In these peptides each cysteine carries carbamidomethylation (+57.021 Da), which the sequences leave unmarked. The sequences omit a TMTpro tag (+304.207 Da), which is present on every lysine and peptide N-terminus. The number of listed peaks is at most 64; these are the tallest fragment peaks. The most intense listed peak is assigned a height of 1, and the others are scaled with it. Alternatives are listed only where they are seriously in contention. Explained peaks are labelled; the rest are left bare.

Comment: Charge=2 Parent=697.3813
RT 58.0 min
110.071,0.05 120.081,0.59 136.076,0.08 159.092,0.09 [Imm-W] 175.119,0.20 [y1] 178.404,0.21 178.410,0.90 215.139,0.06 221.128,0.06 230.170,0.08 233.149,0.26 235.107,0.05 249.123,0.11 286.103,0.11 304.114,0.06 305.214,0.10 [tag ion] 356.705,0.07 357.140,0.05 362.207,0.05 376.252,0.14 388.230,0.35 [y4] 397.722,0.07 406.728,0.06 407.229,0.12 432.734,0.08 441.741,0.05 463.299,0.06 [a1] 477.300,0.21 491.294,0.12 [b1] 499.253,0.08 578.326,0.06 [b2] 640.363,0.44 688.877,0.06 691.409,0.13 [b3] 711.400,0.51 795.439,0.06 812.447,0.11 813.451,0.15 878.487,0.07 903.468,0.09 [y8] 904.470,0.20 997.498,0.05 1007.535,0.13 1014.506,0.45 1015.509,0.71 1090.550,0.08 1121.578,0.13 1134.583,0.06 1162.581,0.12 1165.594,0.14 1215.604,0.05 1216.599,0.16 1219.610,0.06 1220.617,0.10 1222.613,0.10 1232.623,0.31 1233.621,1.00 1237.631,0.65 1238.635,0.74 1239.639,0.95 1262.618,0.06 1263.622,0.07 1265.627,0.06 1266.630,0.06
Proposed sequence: WSLWEGGVR [0.90]
Formula: C59[13C]7H97N15[15N]2O16
Monoisotopic mass: 1392.7475 Da
Explained intensity: 9%
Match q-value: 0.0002
Protein match: Arylsulfatase B (ARSB, P15848)
Position in protein: 319-327
Species: Homo sapiens

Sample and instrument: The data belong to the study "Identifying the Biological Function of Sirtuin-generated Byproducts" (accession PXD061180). organism=Homo sapiens. Sample details: strain: HCT116; material: cell lysate; extract: soluble fraction after 48-58 °C heat gradient; multiplexed treatments: water control, O-acetyl-ADP-ribose, ADP-ribose, nicotinamide, NAD, AMP (1 mM each). The enzyme used for digestion was trypsin. Tandem mass spectra were obtained on Orbitrap Fusion Lumos by means of HCD fragmentation.